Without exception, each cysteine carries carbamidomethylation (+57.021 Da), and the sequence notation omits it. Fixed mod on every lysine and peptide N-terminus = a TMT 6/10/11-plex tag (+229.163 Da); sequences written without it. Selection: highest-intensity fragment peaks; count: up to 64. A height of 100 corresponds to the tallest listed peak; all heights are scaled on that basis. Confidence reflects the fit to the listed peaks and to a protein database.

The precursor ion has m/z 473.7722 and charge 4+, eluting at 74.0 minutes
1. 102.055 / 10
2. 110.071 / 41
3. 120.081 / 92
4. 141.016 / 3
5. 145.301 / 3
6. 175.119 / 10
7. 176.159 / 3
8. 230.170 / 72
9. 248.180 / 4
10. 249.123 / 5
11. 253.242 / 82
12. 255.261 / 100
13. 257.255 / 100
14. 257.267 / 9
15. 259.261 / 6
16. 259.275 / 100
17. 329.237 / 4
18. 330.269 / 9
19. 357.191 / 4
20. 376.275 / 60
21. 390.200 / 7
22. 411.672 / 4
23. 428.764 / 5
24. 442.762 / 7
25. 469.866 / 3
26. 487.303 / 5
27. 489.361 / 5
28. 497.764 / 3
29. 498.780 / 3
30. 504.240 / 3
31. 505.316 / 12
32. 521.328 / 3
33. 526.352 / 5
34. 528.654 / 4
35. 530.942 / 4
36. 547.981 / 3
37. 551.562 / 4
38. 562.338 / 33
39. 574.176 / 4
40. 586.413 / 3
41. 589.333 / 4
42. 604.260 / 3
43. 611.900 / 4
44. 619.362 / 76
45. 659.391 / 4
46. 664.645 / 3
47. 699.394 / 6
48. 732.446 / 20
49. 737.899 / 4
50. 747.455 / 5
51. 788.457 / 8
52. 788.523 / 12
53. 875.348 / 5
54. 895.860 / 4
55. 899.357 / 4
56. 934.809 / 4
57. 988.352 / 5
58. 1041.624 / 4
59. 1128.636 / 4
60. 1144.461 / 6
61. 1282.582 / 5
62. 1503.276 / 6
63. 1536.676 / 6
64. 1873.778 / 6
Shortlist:
- CKHFELGGEK [0.99]
Theoretical neutral mass: 1891.0594 Da; Backbone bonds with an ion: 8 of 9; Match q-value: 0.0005; Protein match: E3 ubiquitin-protein ligase NRDP1 (MGAL_10B069036, A0A8B6DH00); Protein positions: 88-97; Neutral mass: 1891.060 Da; Residues whose order the peaks leave open: F4-E5
Fragment matches:
1. 102.055 / 10 <immonium E>
2. 110.071 / 41 <immonium H>
3. 120.081 / 92 <immonium F>
4. 141.016 / 3 <unassigned>
5. 145.301 / 3 <unassigned>
6. 175.119 / 10 <unassigned>
7. 176.159 / 3 <unassigned>
8. 230.170 / 72 <intact tag>
9. 248.180 / 4 <unassigned>
10. 249.123 / 5 <unassigned>
11. 253.242 / 82 <unassigned>
12. 255.261 / 100 <unassigned>
13. 257.255 / 100 <unassigned>
14. 257.267 / 9 <unassigned>
15. 259.261 / 6 <unassigned>
16. 259.275 / 100 <unassigned>
17. 329.237 / 4 <unassigned>
18. 330.269 / 9 <unassigned>
19. 357.191 / 4 <unassigned>
20. 376.275 / 60 <y1>
21. 390.200 / 7 <b1>
22. 411.672 / 4 <unassigned>
23. 428.764 / 5 <unassigned>
24. 442.762 / 7 <b3++>
25. 469.866 / 3 <unassigned>
26. 487.303 / 5 <y2-H2O>
27. 489.361 / 5 <unassigned>
28. 497.764 / 3 <unassigned>
29. 498.780 / 3 <unassigned>
30. 504.240 / 3 <unassigned>
31. 505.316 / 12 <y2>
32. 521.328 / 3 <unassigned>
33. 526.352 / 5 <unassigned>
34. 528.654 / 4 <unassigned>
35. 530.942 / 4 <unassigned>
36. 547.981 / 3 <unassigned>
37. 551.562 / 4 <unassigned>
38. 562.338 / 33 <y3>
39. 574.176 / 4 <unassigned>
40. 586.413 / 3 <unassigned>
41. 589.333 / 4 <unassigned>
42. 604.260 / 3 <unassigned>
43. 611.900 / 4 <unassigned>
44. 619.362 / 76 <y4>
45. 659.391 / 4 <unassigned>
46. 664.645 / 3 <unassigned>
47. 699.394 / 6 <unassigned>
48. 732.446 / 20 <y5>
49. 737.899 / 4 <unassigned>
50. 747.455 / 5 <b2>
51. 788.457 / 8 <unassigned>
52. 788.523 / 12 <unassigned>
53. 875.348 / 5 <unassigned>
54. 895.860 / 4 <unassigned>
55. 899.357 / 4 <unassigned>
56. 934.809 / 4 <unassigned>
57. 988.352 / 5 <unassigned>
58. 1041.624 / 4 <unassigned>
59. 1128.636 / 4 <unassigned>
60. 1144.461 / 6 <unassigned>
61. 1282.582 / 5 <unassigned>
62. 1503.276 / 6 <unassigned>
63. 1536.676 / 6 <unassigned>
64. 1873.778 / 6 <unassigned>

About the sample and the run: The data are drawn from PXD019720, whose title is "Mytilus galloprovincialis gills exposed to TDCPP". The sample under study is from Mytilus galloprovincialis. Proteolysis was carried out with trypsin. Acquisition was done on LTQ Orbitrap Elite.